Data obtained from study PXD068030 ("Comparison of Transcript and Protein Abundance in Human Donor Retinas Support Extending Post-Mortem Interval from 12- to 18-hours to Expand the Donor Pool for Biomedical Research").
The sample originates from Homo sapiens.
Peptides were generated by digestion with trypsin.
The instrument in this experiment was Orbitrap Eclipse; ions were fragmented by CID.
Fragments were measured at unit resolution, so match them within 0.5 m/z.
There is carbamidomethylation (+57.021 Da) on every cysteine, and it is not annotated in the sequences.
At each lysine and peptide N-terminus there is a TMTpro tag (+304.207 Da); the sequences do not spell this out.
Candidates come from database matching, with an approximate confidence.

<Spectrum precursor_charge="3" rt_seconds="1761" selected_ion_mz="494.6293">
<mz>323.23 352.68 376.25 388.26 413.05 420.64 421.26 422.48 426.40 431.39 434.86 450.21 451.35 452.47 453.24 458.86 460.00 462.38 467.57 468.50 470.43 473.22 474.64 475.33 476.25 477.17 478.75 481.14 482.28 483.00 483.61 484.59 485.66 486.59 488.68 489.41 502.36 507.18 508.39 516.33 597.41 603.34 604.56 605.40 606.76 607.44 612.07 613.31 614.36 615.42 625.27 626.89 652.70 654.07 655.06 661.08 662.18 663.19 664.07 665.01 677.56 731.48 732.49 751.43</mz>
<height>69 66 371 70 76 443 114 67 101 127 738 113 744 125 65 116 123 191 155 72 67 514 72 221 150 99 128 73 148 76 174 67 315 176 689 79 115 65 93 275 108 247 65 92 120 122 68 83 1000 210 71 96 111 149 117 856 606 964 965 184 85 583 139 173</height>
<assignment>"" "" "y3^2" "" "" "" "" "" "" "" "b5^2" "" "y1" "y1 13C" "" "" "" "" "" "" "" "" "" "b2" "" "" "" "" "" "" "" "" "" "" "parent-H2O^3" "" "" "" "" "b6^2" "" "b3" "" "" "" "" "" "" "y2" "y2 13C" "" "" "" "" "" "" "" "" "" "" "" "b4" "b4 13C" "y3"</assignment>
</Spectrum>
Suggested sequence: GIQQHYK, high
PTMs: only the fixed ones
Precursor error: +0.9 ppm
Backbone bonds with an ion: 5 of 6
Protein's organism: Homo sapiens
Measured neutral mass: 1480.866 Da
Residues the ladder does not order: G1-I2